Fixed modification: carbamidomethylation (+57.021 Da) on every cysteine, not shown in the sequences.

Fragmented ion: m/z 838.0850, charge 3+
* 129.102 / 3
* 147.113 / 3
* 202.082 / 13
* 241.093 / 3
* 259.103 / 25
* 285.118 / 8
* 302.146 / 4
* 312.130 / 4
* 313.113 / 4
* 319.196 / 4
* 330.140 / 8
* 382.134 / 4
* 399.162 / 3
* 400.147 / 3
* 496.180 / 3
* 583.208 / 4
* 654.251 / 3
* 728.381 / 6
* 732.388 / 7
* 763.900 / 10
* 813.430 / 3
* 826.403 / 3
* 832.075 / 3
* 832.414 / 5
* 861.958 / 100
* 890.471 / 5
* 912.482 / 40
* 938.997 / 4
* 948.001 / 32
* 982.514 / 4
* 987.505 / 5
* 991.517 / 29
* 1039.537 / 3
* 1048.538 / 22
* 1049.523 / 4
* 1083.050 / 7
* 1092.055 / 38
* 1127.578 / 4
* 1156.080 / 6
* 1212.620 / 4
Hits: {"SNGASNSATPVASRPQPSAPTSQTAK": "99%"}
PTMs: none; Formula: C102H170N34O40; Bond coverage: 16 of 25; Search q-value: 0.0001; Measured neutral mass: 2511.233 Da; Order not fixed by the main ion series: S1-N2, S13-R14, P15-Q16, P17-A19, P20-Q23, T24-A25
Peak annotations:
y1-H2O 129.102
y1 147.113
b2 202.082
b3-H2O 241.093
b3 259.103
a4 302.146
b4-H2O 312.130
b4-NH3 313.113
y3 319.196
b4 330.140
b5-H2O 399.162
b5-NH3 400.147
y14++ 728.381
y7 732.388
y15++ 763.900
y16++ 813.430
p-H2O+++ 832.075
p-NH3+++ 832.414
y17++ 861.958
y18++ 912.482
y19-H2O++ 938.997
y19++ 948.001
y20-H2O++ 982.514
y10 987.505
y20++ 991.517
y21-H2O++ 1039.537
y21++ 1048.538
y22-H2O++ 1083.050
y22++ 1092.055
y23++ 1127.578
y24++ 1156.080
y12 1212.620

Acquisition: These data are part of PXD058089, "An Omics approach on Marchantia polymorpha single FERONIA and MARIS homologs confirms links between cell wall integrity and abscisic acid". Origin (species): Marchantia polymorpha. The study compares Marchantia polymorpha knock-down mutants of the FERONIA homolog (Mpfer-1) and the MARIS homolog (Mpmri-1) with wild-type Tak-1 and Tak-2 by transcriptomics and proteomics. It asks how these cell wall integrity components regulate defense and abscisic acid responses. Experimental condition: run type: fraction series; material: thallus with rhizoids; pooled conditions: Tak-1, Tak-2, Mpfer-1, Mpmri-1; extract: strong cation exchange fractionation; fraction: SCX fraction 5. Enzyme used for proteolysis: trypsin. Instrument: Q Exactive Plus; fragmentation: HCD.